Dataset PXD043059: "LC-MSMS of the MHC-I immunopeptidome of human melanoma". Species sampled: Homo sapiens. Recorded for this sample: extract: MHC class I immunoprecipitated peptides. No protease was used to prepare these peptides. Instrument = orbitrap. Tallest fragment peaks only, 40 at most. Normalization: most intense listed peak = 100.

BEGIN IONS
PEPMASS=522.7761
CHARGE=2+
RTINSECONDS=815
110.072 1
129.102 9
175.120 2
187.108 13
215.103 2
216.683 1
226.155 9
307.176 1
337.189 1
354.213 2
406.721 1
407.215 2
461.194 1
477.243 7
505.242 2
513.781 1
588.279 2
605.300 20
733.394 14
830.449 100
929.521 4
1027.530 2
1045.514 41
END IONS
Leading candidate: DVPKQSSQR
Est. probability: 99%
Other contenders: none in contention
Matched intensity: 74% | Bonds covered: 6 of 8 | Source protein: Actin-related protein 2/3 complex subunit 1B (ARPC1B, O15143) | Residues: 286-294 | Taxon: Homo sapiens | Residues the ladder does not order: S6-Q8
Fragment assignments:
ion	m/z
y1	175.120
y4	477.243
y5	605.300
y6	733.394
y7	830.449
y8	929.521
b2	215.103
y5-NH3	588.279
y7-H2O^2	406.721
y7-NH3^2	407.215
a2	187.108
int(PK)	226.155
int(PKQ)	354.213